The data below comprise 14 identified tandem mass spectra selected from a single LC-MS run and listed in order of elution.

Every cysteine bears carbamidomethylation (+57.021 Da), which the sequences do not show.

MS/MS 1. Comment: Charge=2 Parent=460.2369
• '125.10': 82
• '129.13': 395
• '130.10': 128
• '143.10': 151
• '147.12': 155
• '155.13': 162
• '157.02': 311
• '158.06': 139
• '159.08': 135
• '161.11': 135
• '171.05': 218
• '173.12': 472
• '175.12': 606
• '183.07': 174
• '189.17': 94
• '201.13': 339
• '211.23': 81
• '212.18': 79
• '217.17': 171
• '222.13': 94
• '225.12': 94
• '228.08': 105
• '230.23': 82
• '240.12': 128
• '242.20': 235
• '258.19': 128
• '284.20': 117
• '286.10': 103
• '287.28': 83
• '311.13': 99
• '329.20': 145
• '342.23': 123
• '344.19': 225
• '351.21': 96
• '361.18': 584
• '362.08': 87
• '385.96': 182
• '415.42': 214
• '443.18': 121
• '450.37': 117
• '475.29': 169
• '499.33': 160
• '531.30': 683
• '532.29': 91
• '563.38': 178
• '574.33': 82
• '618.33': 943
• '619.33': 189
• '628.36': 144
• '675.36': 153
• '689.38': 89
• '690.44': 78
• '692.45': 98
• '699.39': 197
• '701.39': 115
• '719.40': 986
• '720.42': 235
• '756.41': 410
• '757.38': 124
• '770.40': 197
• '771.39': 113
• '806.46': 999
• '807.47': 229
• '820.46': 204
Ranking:
1) VGAELM(ox)QR: 90%
Intensity explained: 14%
Explained peaks: 129.13 (a2+), 157.02 (b2+), 175.12 (y1+), 228.08 (b3+), 450.37 (y3+), 563.38 (y4+), 692.45 (y5+), 820.46 (y7+)

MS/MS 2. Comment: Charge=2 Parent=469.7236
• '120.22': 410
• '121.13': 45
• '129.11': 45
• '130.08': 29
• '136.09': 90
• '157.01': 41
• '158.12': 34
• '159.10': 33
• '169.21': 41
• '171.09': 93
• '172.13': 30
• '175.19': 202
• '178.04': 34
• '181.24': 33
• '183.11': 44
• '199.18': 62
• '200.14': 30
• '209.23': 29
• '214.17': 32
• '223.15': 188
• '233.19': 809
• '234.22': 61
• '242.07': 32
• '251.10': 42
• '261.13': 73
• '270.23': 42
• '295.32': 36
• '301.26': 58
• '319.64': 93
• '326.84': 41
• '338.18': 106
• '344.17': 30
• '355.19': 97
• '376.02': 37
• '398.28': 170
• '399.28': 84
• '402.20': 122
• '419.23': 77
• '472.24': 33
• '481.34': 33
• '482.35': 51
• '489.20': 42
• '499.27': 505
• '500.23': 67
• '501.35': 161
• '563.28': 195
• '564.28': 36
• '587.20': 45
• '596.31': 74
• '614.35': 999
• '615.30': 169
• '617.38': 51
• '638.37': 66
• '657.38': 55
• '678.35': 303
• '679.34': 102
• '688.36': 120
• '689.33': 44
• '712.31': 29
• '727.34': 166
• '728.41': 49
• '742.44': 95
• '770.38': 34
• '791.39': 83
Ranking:
1) FLDGSPM(ox)R: 99%
Intensity explained: 29%
From protein: D-isomer specific 2-hydroxyacid dehydrogenase, NAD-binding (MSMEG_3422, A0QXT8)
Explained peaks: 175.19 (y1+), 233.19 (a2+), 261.13 (b2+), 402.20 (y3-NH3+), 419.23 (y3+), 489.20 (y4-NH3+), 563.28 (y5+), 564.28 (y5+ isotope), 617.38 (b6+), 678.35 (y6+), 679.34 (y6+ isotope), 791.39 (y7+)

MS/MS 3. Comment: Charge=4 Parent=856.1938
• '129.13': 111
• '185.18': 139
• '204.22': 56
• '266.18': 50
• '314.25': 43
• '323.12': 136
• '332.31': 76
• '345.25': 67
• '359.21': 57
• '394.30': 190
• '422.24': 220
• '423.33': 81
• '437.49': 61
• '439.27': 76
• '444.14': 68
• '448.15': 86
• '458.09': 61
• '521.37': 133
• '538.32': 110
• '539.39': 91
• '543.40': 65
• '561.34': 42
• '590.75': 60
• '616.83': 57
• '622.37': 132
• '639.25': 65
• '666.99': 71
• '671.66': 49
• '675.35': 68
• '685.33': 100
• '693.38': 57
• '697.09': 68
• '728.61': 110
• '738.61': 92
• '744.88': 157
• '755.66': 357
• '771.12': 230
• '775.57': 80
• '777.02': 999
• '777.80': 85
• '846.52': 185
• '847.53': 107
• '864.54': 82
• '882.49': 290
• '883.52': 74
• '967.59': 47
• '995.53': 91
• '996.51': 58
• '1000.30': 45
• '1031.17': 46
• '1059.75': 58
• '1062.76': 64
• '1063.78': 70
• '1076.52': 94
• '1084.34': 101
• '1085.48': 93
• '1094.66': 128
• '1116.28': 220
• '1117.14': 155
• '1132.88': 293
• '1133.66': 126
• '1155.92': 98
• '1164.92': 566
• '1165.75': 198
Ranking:
1) QGPGVVTAGDIVPPAGVTVHNPDM(ox)HIATLNDKGK: 90%
Intensity explained: 56%
From protein: DNA-directed RNA polymerase subunit alpha (rpoA, A0QSL8)
Explained peaks: 129.13 (y1-H2O+), 204.22 (y2+), 266.18 (b3-NH3+), 314.25 (y3-H2O+), 323.12 (b4-NH3+), 332.31 (y3+), 422.24 (b5-NH3+), 423.33 (b5-NH3+ isotope), 439.27 (b5+), 521.37 (b6-NH3+), 538.32 (b6+), 543.40 (y5-H2O+), 561.34 (y5+), 622.37 (b7-NH3+ or y11++), 639.25 (b7+), 693.38 (b8-NH3+), 728.61 (y13++), 775.57 (y7+), 777.02 (y22+++), 846.52 (y8+), 847.53 (y8+ isotope), 864.54 (b10-H2O+), 882.49 (b10+), 883.52 (b10+ isotope), 967.59 (a11+), 995.53 (b11+), 996.51 (b11+ isotope), 1076.52 (b12-H2O+), 1094.66 (b12+), 1116.28 (y21++), 1164.92 (y22++)

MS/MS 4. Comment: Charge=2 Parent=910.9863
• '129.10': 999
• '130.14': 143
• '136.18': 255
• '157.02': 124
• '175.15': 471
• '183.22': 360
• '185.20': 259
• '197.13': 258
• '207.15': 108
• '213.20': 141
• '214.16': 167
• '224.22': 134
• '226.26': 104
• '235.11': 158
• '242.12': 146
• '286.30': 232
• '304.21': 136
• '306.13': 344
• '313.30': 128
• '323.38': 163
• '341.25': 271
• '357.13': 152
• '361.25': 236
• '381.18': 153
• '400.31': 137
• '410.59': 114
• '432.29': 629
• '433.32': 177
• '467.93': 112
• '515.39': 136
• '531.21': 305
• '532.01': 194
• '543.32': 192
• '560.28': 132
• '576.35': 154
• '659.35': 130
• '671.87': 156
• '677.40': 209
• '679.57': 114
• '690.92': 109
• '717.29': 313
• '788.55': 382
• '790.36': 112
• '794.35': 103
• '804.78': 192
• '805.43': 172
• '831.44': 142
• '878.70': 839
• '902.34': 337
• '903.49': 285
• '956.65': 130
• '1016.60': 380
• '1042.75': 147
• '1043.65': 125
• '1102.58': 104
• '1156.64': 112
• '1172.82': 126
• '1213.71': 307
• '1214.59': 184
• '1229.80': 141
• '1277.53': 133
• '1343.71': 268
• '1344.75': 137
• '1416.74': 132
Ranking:
1) YAAATNGGVLLITHYTR: 99%
Intensity explained: 26%
From protein: FeS assembly ATPase SufC (sufC, A0QX01)
Explained peaks: 157.02 (y1-H2O+), 175.15 (y1+), 207.15 (a2+), 235.11 (b2+), 306.13 (b3+), 576.35 (y4+), 659.35 (y5-H2O+), 677.40 (y5+), 790.36 (y6+), 805.43 (b9+), 902.34 (parent-H2O++), 903.49 (y7+), 1016.60 (y8+), 1172.82 (y10+), 1229.80 (y11+), 1343.71 (y12+), 1344.75 (y12+ isotope)

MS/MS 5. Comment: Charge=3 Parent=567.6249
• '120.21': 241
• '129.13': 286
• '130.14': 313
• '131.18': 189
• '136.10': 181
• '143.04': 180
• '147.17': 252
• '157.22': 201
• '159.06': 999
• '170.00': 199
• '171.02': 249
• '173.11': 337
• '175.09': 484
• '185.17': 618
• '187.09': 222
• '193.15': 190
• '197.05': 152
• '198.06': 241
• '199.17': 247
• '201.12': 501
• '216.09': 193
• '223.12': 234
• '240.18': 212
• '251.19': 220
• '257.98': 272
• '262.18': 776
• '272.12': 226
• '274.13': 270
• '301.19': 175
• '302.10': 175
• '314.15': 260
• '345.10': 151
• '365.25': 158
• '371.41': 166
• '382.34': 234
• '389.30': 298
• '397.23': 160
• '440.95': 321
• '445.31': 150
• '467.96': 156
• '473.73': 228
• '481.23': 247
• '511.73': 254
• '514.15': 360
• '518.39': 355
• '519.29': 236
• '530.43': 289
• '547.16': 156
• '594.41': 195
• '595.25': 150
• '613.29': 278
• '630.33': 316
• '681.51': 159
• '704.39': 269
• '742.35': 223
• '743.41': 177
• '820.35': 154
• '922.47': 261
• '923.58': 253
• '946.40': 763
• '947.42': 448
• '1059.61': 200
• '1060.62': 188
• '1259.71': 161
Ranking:
1) LGSALAEIGFEVHDSR: 99%
Intensity explained: 34%
From protein: PLP-dependent aminotransferases (MSMEG_5725, A0R470)
Explained peaks: 143.04 (a2+), 171.02 (b2+), 175.09 (y1+), 240.18 (b3-H2O+), 257.98 (b3+ or y4++), 262.18 (y2+), 301.19 (a4+), 445.31 (y7++), 473.73 (y8++), 514.15 (y4+), 530.43 (y9++), 594.41 (b12++), 613.29 (y5+), 630.33 (y11++), 742.35 (y6+), 946.40 (y8+), 947.42 (y8+ isotope), 1059.61 (y9+), 1259.71 (y11+)

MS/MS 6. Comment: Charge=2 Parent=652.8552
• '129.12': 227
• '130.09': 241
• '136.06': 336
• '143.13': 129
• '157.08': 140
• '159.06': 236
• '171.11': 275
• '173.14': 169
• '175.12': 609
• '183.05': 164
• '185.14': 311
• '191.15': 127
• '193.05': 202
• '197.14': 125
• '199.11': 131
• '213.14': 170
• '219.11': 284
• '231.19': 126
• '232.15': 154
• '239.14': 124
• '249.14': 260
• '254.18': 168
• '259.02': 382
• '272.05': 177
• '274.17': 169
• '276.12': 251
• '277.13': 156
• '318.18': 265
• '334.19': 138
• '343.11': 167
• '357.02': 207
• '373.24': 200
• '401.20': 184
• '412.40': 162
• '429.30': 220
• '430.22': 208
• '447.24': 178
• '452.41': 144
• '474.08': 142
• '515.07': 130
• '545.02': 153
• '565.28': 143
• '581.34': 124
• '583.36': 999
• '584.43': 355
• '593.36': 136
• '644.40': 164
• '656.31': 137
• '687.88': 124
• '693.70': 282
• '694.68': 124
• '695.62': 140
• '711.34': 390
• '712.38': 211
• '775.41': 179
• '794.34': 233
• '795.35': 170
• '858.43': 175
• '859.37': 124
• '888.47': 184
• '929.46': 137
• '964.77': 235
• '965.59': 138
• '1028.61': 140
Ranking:
1) EFGLM(ox)QPIVVR: 99%
Intensity explained: 36%
From protein: Chromosome-partitioning protein parB (parB, I7GC04)
Explained peaks: 157.08 (y1-H2O+), 175.12 (y1+), 249.14 (a2+), 259.02 (b2-H2O+), 274.17 (y2+), 334.19 (b3+), 373.24 (y3+), 429.30 (b4-H2O+), 447.24 (b4+), 515.07 (y9++), 583.36 (y5+), 584.43 (y5+ isotope), 711.34 (y6+), 712.38 (y6+ isotope), 858.43 (y7+), 859.37 (y7+ isotope), 1028.61 (y9+)

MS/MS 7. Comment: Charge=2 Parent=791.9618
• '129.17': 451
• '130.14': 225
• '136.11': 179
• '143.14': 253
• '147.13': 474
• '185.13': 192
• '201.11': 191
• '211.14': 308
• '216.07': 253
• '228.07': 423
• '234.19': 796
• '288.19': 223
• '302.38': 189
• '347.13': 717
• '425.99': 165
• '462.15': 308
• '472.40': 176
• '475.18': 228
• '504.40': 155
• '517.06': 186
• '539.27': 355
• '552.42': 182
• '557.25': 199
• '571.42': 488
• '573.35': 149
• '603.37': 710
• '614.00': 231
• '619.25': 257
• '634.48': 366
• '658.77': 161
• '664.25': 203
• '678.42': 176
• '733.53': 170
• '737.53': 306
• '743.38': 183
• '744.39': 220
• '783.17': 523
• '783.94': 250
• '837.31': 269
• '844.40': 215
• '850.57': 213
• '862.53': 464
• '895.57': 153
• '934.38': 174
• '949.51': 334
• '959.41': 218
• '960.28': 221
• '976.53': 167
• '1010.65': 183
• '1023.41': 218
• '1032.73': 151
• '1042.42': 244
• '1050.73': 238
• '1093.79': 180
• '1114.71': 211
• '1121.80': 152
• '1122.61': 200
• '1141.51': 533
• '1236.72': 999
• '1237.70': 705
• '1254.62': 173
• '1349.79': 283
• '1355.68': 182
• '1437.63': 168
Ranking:
1) ARPLGIEIVTADLSK: 99%
Intensity explained: 48%
From protein: Glycine dehydrogenase (decarboxylating) (gcvP, A0QYF7)
Explained peaks: 129.17 (y1-H2O+), 147.13 (y1+), 211.14 (b2-NH3+), 216.07 (y2-H2O+), 228.07 (b2+), 234.19 (y2+), 347.13 (y3+), 425.99 (b8++), 462.15 (y4+), 573.35 (y11++), 634.48 (y6+), 678.42 (y13++), 733.53 (y7+), 737.53 (b7+), 783.17 (parent-H2O++), 850.57 (b8+), 949.51 (b9+), 1032.73 (b10-H2O+), 1050.73 (b10+), 1121.80 (b11+), 1236.72 (b12+), 1237.70 (b12+ isotope), 1349.79 (b13+), 1355.68 (y13+)

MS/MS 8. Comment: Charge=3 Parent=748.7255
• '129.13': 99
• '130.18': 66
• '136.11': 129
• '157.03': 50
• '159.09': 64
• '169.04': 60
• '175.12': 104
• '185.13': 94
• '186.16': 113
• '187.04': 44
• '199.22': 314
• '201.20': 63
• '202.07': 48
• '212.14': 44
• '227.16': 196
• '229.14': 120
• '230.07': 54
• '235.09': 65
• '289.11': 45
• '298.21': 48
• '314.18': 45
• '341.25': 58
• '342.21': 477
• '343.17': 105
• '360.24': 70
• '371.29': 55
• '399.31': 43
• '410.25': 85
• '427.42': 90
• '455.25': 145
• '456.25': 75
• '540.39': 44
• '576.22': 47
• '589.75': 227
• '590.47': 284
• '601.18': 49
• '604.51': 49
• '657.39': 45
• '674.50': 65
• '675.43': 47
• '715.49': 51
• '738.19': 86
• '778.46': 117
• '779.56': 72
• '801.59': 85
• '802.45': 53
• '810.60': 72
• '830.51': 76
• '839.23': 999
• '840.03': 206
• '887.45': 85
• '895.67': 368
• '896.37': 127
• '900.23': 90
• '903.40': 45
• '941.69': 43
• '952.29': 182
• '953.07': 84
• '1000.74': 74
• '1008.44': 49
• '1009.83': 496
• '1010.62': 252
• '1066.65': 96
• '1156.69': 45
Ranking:
1) LLDLLGQPTDERDFSAIANR: 99%
Intensity explained: 51%
From protein: Methionine--tRNA ligase (metG, I7FSA8)
Explained peaks: 157.03 (y1-H2O+), 175.12 (y1+), 199.22 (a2+), 227.16 (b2+), 289.11 (y2+), 314.18 (a3+), 342.21 (b3+), 360.24 (y3+), 455.25 (b4+), 540.39 (a5+), 778.46 (y7+), 779.56 (y7+ isotope), 801.59 (y14-H2O++), 810.60 (y14++), 839.23 (y15++), 895.67 (y16++), 952.29 (y17++), 1009.83 (y18++), 1066.65 (b10+)

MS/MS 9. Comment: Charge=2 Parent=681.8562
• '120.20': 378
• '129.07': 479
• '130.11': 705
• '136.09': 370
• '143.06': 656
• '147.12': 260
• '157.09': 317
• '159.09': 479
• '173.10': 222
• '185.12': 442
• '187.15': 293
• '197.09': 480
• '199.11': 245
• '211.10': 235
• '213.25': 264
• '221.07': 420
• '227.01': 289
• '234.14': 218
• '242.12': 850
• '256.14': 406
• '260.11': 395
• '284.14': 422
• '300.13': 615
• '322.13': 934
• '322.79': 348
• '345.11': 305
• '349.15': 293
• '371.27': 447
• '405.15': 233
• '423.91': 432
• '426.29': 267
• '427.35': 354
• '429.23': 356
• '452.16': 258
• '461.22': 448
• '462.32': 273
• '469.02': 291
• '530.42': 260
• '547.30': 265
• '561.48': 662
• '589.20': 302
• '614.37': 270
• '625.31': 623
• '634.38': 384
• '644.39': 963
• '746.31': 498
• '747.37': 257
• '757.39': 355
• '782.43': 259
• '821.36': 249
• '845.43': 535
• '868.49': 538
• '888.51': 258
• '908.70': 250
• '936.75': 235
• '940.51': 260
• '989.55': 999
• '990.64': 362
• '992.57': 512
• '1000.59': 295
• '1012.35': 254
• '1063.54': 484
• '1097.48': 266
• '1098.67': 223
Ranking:
1) ADIAFVVADAGWK: 99%
Intensity explained: 20%
From protein: O-phosphoserine sulfhydrylase (cysM, A0R1X2)
Explained peaks: 120.20 (immonium F), 129.07 (y1-H2O+), 147.12 (y1+), 187.15 (b2+), 300.13 (b3+), 371.27 (b4+), 461.22 (y4+), 746.31 (y7+), 747.37 (y7+ isotope), 845.43 (y8+), 992.57 (y9+), 1063.54 (y10+)

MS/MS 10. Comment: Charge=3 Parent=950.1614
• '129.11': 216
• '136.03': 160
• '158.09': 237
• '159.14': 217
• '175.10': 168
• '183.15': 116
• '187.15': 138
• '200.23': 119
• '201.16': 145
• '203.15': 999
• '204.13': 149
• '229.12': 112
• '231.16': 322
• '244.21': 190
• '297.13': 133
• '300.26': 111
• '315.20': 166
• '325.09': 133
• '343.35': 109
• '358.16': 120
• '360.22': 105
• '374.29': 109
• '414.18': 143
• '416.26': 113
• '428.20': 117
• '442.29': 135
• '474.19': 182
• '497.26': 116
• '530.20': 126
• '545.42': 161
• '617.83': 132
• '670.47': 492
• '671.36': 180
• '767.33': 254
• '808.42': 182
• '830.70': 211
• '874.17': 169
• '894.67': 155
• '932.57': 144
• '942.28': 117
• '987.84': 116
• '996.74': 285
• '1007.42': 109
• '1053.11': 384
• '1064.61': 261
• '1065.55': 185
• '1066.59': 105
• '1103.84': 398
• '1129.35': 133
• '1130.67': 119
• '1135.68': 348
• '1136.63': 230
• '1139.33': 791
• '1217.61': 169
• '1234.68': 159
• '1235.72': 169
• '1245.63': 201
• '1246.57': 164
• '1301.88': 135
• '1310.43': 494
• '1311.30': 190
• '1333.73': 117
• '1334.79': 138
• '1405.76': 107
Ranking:
1) MVEGGVATIEDVDKAVVAGLSHPMGPLR: 99%
Intensity explained: 36%
From protein: 3-hydroxybutyryl-CoA dehydrogenase FadB2 (fadB2, I7F734)
Explained peaks: 158.09 (y1-NH3+), 175.10 (y1+), 203.15 (a2+), 231.16 (b2+), 360.22 (b3+), 442.29 (y4+), 474.19 (b5+), 670.47 (y6+), 671.36 (y6+ isotope), 830.70 (y25+++), 874.17 (y17++), 1064.61 (y10+), 1065.55 (y10+ isotope), 1135.68 (y11+), 1136.63 (y11+ isotope), 1234.68 (y12+), 1245.63 (y25++), 1333.73 (y13+)

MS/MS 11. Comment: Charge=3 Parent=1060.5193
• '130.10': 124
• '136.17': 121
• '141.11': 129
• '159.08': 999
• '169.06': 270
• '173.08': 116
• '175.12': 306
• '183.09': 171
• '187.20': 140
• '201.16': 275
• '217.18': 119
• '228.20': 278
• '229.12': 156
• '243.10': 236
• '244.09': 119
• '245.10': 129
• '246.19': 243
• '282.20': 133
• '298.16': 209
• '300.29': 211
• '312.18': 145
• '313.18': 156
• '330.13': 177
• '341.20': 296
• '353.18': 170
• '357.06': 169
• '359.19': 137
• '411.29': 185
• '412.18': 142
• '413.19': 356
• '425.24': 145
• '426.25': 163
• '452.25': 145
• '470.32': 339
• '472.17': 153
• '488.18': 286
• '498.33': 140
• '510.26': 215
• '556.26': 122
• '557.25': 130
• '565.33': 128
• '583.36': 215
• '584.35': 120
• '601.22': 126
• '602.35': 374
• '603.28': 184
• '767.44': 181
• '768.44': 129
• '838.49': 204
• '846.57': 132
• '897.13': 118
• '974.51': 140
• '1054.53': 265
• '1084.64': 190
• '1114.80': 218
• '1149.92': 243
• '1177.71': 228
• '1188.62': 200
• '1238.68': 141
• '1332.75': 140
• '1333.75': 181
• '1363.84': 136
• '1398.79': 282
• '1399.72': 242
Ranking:
1) IGWPAEDLAGYVDGEAHPITLEQDGWALR: 90%
Intensity explained: 34%
Explained peaks: 136.17 (immonium Y), 159.08 (immonium W), 175.12 (y1+), 341.20 (y3-H2O+), 357.06 (b3+), 359.19 (y3+), 426.25 (a4+), 602.35 (y5+), 603.28 (y5+ isotope), 897.13 (y16++), 974.51 (y8+), 1054.53 (parent-H2O+++), 1149.92 (y21++), 1188.62 (y10+), 1363.84 (y25++), 1398.79 (y12+), 1399.72 (y12+ isotope)

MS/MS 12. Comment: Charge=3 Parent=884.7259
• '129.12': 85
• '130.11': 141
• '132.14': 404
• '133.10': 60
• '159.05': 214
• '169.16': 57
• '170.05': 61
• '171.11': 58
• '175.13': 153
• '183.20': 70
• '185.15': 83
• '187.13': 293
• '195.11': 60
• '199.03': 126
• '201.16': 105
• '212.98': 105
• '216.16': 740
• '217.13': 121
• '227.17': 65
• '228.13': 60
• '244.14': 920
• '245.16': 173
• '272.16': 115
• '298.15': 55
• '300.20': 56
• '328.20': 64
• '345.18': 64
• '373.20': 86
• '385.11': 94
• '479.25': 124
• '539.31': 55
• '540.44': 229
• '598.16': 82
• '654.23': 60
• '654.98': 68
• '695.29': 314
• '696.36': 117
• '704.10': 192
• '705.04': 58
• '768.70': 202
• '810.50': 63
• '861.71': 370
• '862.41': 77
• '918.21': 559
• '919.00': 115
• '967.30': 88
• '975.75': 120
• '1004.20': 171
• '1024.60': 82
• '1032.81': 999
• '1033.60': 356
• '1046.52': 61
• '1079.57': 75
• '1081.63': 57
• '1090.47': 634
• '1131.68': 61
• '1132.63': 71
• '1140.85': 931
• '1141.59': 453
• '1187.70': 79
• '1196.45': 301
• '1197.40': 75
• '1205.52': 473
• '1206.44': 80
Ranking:
1) GWETDGGDLWEVLDRLDSEGCSR: 99%
Intensity explained: 68%
From protein: Phosphoribosyl isomerase A (priA, I7G8S0)
Explained peaks: 159.05 (immonium W), 175.13 (y1+), 187.13 (b3++), 216.16 (a2+), 244.14 (b2+), 345.18 (a3+), 373.20 (b3+), 479.25 (y4+), 540.44 (y9++), 598.16 (y10++), 654.23 (y11++), 695.29 (y6+), 696.36 (y6+ isotope), 704.10 (y12++), 768.70 (y13++), 810.50 (y7+), 861.71 (y14++), 918.21 (y15++), 975.75 (y16++), 1004.20 (y17++), 1032.81 (y18++), 1079.57 (y9+), 1090.47 (y19++), 1131.68 (y20-H2O++), 1140.85 (y20++), 1196.45 (b21++), 1205.52 (y21++)

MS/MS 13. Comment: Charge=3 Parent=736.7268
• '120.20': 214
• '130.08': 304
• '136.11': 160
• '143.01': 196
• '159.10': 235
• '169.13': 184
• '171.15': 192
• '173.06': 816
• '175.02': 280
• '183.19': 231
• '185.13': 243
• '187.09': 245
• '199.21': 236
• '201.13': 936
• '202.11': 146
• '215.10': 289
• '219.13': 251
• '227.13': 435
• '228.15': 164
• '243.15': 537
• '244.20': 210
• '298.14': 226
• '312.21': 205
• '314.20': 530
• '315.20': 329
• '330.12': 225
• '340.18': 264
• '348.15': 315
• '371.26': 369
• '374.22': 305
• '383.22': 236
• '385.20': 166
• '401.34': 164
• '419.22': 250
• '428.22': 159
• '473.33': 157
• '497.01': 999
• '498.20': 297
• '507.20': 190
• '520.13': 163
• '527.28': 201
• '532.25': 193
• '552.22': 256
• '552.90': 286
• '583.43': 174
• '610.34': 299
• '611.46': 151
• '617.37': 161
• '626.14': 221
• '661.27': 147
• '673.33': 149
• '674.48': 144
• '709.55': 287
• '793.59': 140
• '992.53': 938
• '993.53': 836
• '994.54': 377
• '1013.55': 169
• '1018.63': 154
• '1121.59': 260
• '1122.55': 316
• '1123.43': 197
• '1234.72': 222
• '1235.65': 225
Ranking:
1) SLLEAFAEILEPADVHVAQR: 99%
Intensity explained: 37%
From protein: RecBCD enzyme subunit RecD (recD, A0QS28)
Explained peaks: 120.20 (immonium F), 173.06 (a2+), 175.02 (y1+), 183.19 (b2-H2O+), 201.13 (b2+), 314.20 (b3+), 374.22 (y3+), 473.33 (y4+), 497.01 (y9++), 610.34 (y5+), 611.46 (y5+ isotope), 661.27 (b6+), 709.55 (y6+), 992.53 (y9+), 1121.59 (y10+), 1234.72 (y11+)

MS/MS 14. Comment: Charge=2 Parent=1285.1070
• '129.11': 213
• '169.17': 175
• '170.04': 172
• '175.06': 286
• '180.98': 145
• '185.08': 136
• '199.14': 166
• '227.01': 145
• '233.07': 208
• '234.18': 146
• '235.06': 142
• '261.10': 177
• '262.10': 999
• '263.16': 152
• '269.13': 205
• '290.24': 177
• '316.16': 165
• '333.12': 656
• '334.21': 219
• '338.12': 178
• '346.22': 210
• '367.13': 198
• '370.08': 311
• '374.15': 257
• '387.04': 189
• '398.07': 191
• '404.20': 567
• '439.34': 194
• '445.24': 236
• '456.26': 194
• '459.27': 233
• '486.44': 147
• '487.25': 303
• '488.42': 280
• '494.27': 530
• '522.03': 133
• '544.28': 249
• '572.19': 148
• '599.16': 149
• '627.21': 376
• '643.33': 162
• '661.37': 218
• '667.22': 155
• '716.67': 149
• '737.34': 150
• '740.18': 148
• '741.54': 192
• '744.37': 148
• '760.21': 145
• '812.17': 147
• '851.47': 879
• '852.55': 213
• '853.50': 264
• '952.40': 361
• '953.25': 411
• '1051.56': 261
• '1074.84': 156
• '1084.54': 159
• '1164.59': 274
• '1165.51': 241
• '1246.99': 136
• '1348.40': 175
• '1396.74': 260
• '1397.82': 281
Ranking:
1) NM(ox)AAAYDAGFFDDLVTPFLGVYR: 90%
Intensity explained: 37%
From protein: 3-ketoacyl-CoA thiolase (MSMEG_0373, A0QPE8)
Explained peaks: 175.06 (y1+), 262.10 (b2+), 316.16 (b3-NH3+), 333.12 (b3+), 338.12 (y2+), 387.04 (b4-NH3+), 404.20 (b4+), 494.27 (y4+), 851.47 (y7+), 852.55 (y7+ isotope), 952.40 (y8+), 1051.56 (y9+), 1164.59 (y10+), 1165.51 (y10+ isotope)

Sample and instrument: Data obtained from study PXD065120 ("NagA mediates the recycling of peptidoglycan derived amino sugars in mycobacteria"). The sample was obtained from Mycolicibacterium smegmatis. Sample conditions: material: whole cells; medium: Middlebrook 7H9; time: mid-exponential phase (OD600 0.8); genotype: nagA deletion mutant. The enzyme used for digestion was trypsin. Instrument | Orbitrap Fusion. Low-resolution MS/MS; allow 0.5 m/z on fragment masses.